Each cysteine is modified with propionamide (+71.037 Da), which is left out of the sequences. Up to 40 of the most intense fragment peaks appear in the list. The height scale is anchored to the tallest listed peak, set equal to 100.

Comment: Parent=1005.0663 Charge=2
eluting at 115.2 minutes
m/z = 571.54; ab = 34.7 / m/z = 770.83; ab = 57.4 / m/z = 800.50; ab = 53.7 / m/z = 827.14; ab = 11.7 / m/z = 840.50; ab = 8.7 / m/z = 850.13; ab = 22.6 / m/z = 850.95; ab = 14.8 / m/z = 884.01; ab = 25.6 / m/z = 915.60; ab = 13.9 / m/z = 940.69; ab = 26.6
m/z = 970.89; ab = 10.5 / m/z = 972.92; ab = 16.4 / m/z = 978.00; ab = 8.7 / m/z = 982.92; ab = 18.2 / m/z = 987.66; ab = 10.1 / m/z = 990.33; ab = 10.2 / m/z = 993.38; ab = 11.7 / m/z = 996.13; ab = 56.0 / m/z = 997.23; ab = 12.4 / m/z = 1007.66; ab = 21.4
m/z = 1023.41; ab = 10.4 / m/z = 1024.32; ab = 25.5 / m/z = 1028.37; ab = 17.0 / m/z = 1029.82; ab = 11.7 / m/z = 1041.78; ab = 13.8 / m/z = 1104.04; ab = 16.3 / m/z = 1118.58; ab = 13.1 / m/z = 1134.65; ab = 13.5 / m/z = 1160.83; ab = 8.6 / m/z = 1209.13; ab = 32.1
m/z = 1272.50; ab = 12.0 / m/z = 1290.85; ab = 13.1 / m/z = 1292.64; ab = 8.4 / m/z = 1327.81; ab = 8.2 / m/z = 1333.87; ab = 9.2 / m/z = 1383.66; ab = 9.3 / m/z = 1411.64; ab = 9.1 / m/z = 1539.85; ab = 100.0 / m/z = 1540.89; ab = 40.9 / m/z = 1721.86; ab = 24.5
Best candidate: ELNIPVALMLDTKGPEIR (confidence 99%)
PTMs: none
Molecular formula: C89H153N23O27S
Calculated monoisotopic mass: 2008.1027 Da
Matched intensity: 57%
Backbone bonds with an ion: 10 of 17
Neutral mass: 2008.118 Da
Residues the ladder does not order: P5-A7, L8-M9, T12-K13, G14-E16, I17-R18
Marked peaks: 1539.85 -> y14 | 770.83 -> y14 2+ | 996.13 -> p-H2O 2+ | 800.50 -> y7 | 1540.89 -> y14 iso1 | 571.54 -> y5 | 940.69 -> y17 2+ | 884.01 -> y16 2+ | 1721.86 -> b16 | 1028.37 -> y9 | 915.60 -> y8 | 1272.50 -> y11 | 827.14 -> y15 2+ | 1292.64 -> b12-H2O

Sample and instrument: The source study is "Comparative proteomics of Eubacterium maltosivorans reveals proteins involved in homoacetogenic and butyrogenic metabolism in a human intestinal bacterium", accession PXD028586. Species of origin: Eubacterium maltosivorans. Conditions of this sample: material: cells; time: late exponential phase. For digestion, trypsin was used. Measured on LTQ Orbitrap (CID). MS2 resolution: low (0.5 m/z tolerance).